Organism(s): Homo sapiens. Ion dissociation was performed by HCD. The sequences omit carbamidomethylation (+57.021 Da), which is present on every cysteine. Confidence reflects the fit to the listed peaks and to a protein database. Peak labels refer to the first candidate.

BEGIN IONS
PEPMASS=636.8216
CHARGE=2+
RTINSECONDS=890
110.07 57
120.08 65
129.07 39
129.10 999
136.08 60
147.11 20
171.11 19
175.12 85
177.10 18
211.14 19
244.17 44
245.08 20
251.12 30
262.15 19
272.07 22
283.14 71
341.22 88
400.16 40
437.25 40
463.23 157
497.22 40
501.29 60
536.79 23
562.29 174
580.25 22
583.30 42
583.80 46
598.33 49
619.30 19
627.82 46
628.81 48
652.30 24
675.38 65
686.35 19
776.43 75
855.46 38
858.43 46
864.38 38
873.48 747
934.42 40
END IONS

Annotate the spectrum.
175.12 y1 +R, 262.15 y2 +S, 463.23 y4 +SN, 562.29 y5 +V, 675.38 y6 +I, 776.43 y7 +T, 873.48 y8 +P, 437.25 y8 2+, 501.29 y9 2+ +K, 272.07 b2 +(pyro)-QC, 400.16 b3 +K, 497.22 b4 +P, 580.25 b5-H2O, 627.82 parent-H2O 2+

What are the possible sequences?
(pyro)-QCKPTIVSNSR
Confidence: near certain

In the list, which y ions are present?
y1, y2, y4, y5, y6, y7, y8 and y9.